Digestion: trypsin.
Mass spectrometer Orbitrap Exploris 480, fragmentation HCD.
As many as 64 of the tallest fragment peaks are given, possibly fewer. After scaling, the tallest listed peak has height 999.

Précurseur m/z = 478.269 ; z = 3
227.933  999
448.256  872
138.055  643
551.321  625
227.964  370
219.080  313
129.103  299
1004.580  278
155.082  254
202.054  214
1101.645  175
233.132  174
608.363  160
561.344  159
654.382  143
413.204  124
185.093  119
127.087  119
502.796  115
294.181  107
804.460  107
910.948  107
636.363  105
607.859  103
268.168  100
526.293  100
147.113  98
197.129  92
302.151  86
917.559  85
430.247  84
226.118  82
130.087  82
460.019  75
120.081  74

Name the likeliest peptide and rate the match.
#1 AM(+15.99)LPSLDKLPGFK, probability 99%

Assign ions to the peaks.
* 120.081 = immonium F
* 129.103 = y1-18
* 130.087 = y1-17
* 147.113 = y1
* 155.082 = b2-64
* 185.093 = int. PS
* 219.080 = b2
* 268.168 = b3-64
* 294.181 = y2
* 302.151 = int. PGF
* 413.204 = int. PSLD
* 430.247 = y4-18
* 448.256 = y4
* 502.796 = y9^2
* 551.321 = y10^2
* 561.344 = y5
* 607.859 = y11^2
* 654.382 = int. PSLDKL
* 804.460 = y7
* 917.559 = y8
* 1004.580 = y9
* 1101.645 = y10

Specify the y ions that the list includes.
y1, y2, y4, y5, y7, y8, y9, y10 and y11.

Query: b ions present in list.
b2.

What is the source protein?
Ubiquitin-like modifier-activating enzyme 1 (GW7_11282, G5AZF9, Heterocephalus glaber), residues 838 to 850; number of other genes with the same peptide: 1.